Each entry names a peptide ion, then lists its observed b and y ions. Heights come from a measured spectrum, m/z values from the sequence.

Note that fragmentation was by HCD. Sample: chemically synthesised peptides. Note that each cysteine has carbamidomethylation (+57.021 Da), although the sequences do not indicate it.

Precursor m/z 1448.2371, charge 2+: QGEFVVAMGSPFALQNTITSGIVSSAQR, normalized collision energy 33
175.1190 <83> <y1>
186.0873 <20> <b2>
315.1299 <100> <b3>
461.2467 <34> <y4>
462.1983 <55> <b4>
548.2787 <86> <y5>
561.2667 <41> <b5>
647.3471 <98> <y6>
731.3723 <28> <b7>
731.3864 <28> <y14^2+>
817.4526 <43> <y8>
904.4847 <62> <y9>
1005.5323 <100> <y10>
1118.6165 <33> <y11>
1461.7656 <33> <y14>
1574.8496 <43> <y15>
1890.0079 <44> <y18>

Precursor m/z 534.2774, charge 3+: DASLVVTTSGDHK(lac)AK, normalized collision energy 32
147.1128 <46> <y1>
187.0713 <100> <b2>
218.1499 <10> <y2>
274.1034 <61> <b3>
335.6796 <1> <y5^2+>
387.1874 <28> <b4>
407.7063 <8> <y7^2+>
418.2660 <11> <y3>
458.2302 <31> <y8^2+>
508.7540 <75> <y9^2+>
555.3250 <18> <y4>
558.2882 <54> <y10^2+>
592.2831 <2> <b12^2+>
607.8224 <62> <y11^2+>
664.3644 <12> <y12^2+>
670.3519 <12> <y5>
707.8804 <21> <y13^2+>
727.3734 <19> <y6>
787.4196 <2> <b8>
814.4053 <56> <y7>
915.4531 <58> <y8>
1016.5007 <62> <y9>
1115.5691 <23> <y10>
1214.6376 <6> <y11>

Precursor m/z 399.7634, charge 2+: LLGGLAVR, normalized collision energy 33
175.1190 <39> <y1>
227.1754 <9> <b2>
345.2245 <3> <y3>
458.3085 <2> <y4>
515.3300 <8> <y5>
572.3515 <100> <y6>
685.4355 <23> <y7>

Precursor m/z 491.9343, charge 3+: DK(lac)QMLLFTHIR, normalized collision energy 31
175.1190 <14> <y1>
213.1346 <1> <y3^2+>
263.6584 <1> <y4^2+>
288.2030 <100> <y2>
316.1503 <4> <b2>
337.1927 <2> <y5^2+>
393.7347 <2> <y6^2+>
425.2619 <2> <y3>
444.2089 <2> <b3>
450.2767 <1> <y7^2+>
474.7466 <1> <b7^2+>
515.7969 <1> <y8^2+>
526.3096 <5> <y4>
575.2494 <1> <b4>
579.8262 <1> <y9^2+>
673.3780 <6> <y5>
679.8843 <1> <y10^2+>
688.3334 <1> <b5>
786.4621 <3> <y6>
801.4175 <1> <b6>
899.5461 <2> <y7>
948.4859 <1> <b7>
1030.5867 <1> <y8>

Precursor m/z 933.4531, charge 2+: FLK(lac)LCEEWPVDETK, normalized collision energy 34
147.1128 <31> <y1>
248.1605 <37> <y2>
261.1598 <12> <b2>
461.2758 <71> <b3>
492.2300 <29> <y4>
574.3599 <7> <b4>
591.2985 <7> <y5>
688.3512 <100> <y6>
874.4305 <30> <y7>
1003.4731 <11> <y8>
1132.5157 <11> <y9>

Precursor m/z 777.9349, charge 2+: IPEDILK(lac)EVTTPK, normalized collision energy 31
147.1128 <49> <y1>
211.1441 <60> <b2>
244.1656 <100> <y2>
340.1867 <40> <b3>
345.2133 <51> <y3>
446.2609 <24> <y4>
455.2137 <97> <b4>
494.2897 <6> <y8^2+>
545.3293 <20> <y5>
568.2977 <6> <b5>
605.8319 <27> <b10^2+>
674.3719 <41> <y6>
721.3929 <92> <y12^2+>
874.4880 <59> <y7>
987.5721 <99> <y8>
1100.6561 <14> <y9>
1210.6565 <2> <b10>
1215.6831 <57> <y10>
1441.7784 <25> <y12>